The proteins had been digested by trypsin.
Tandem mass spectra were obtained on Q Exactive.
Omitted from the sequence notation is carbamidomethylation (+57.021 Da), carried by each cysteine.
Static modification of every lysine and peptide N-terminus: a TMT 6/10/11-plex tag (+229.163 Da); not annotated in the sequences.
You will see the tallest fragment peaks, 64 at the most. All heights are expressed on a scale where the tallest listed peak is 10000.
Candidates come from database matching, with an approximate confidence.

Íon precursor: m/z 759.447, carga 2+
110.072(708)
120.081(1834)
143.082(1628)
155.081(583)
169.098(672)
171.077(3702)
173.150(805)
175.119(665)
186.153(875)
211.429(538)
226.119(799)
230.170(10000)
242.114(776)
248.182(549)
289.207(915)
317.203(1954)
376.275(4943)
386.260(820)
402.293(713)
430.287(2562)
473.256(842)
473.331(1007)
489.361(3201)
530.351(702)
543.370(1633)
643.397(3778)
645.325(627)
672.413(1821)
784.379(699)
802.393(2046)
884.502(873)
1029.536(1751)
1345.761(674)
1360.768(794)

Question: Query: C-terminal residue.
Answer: Residue: lysine (K).

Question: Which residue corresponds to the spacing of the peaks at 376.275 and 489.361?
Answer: Delta = 113.086; match: leucine or isoleucine (L/I) (residue mass 113.084).

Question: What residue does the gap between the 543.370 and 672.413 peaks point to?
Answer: A difference of 129.043 is observed; it matches glutamate (E), residue mass 129.043.

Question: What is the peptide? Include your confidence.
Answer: SLLENQDIK
Conf.: 0.99

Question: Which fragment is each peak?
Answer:
* 376.275 = y1
* 489.361 = y2
* 317.203 = b1
* 430.287 = b2
* 543.370 = b3
* 672.413 = b4
* 1029.536 = b7
* 289.207 = a1
* 402.293 = a2
* 230.170 = tag ion

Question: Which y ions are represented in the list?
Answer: y1 and y2.